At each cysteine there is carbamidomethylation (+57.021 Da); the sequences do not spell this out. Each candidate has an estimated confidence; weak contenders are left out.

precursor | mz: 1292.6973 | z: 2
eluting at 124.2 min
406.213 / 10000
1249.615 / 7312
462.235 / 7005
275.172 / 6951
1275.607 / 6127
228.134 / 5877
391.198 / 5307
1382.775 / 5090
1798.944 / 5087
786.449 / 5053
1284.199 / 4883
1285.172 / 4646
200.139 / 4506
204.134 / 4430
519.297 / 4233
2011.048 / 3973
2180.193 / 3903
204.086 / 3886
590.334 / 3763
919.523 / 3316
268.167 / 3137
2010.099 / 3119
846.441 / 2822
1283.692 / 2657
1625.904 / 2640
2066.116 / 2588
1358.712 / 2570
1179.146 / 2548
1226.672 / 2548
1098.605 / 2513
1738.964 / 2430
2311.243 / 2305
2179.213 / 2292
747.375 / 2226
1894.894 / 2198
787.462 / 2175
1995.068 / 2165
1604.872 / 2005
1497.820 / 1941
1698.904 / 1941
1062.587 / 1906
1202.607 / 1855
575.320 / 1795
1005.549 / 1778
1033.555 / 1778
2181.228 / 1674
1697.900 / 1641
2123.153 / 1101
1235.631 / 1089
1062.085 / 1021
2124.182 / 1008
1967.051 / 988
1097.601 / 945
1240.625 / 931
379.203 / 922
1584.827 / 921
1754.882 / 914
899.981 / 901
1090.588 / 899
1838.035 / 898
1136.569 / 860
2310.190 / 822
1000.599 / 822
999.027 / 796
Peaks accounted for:
y4: 406.213
b4: 462.235
y3: 275.172
b2: 228.134
b3: 391.198
y13: 1382.775
b16: 1798.944
y8: 786.449
parent-NH3²⁺: 1284.199
a2: 200.139
y2: 204.134
y5: 519.297
y6: 590.334
y17²⁺: 919.523
internal-PVA: 268.167
y19: 2010.099
b8: 846.441
parent-H2O²⁺: 1283.692
b19: 2066.116
b12: 1358.712
y22²⁺: 1179.146
y12: 1226.672
y16: 1738.964
b20: 2179.213
b7: 747.375
b18: 1995.068
y14: 1497.820
b15+i: 1698.904
y20²⁺+i: 1062.587
b11: 1202.607
b5: 575.320
y19²⁺: 1005.549
b19²⁺: 1033.555
b15: 1697.900
y20: 2123.153
y20²⁺: 1062.085
y21²⁺: 1097.601
b14: 1584.827
b16²⁺: 899.981
y17: 1838.035
b21: 2310.190
y10: 1000.599
Suggested sequence: NIYALGDVLQDRPELTPVAIMAGK - near certain
Modifications: none | Formula: C115H190N30O35S | Calculated mass: 2583.3731 Da | Backbone bonds with an ion: 17 of 23 | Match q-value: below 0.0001 | Species: Nematostella vectensis | Order not shown by the fragments: N1-I2, G6-D7, L9-Q10, P13-E14, P17-V18, G23-K24

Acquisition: Species: Nematostella vectensis. The proteins had been digested by trypsin. Instrument and fragmentation method: Q Exactive, HCD.